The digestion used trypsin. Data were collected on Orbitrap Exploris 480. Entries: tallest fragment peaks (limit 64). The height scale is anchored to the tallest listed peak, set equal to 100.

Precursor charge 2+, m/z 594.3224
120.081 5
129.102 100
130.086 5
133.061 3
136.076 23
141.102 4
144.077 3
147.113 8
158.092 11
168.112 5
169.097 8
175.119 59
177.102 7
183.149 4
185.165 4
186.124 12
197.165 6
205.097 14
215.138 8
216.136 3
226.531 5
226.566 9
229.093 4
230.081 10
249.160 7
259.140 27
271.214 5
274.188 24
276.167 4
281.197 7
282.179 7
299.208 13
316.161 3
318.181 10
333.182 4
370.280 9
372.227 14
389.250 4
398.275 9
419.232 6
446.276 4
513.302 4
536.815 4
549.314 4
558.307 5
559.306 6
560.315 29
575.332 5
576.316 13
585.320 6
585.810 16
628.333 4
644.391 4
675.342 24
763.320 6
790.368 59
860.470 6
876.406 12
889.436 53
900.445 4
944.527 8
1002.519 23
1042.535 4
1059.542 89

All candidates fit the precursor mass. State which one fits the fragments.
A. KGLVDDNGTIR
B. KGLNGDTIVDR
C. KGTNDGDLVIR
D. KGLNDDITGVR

Option A: KGLVDDNGTIR.

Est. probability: 99%
Peak identities: 158.092 y1-NH3, 168.112 b2-H2O, 169.097 b2-NH3, 175.119 y1, 186.124 b2, 215.138 internal-TI, 271.214 a3, 281.197 b3-H2O, 282.179 b3-NH3, 299.208 b3, 370.280 a4, 372.227 y3-NH3, 389.250 y3, 398.275 b4, 446.276 y4, 513.302 b5, 560.315 y5, 585.320 p-H2O++, 585.810 p-NH3++, 628.333 b6, 675.342 y6, 790.368 y7, 889.436 y8, 900.445 b9, 1002.519 y9, 1059.542 y10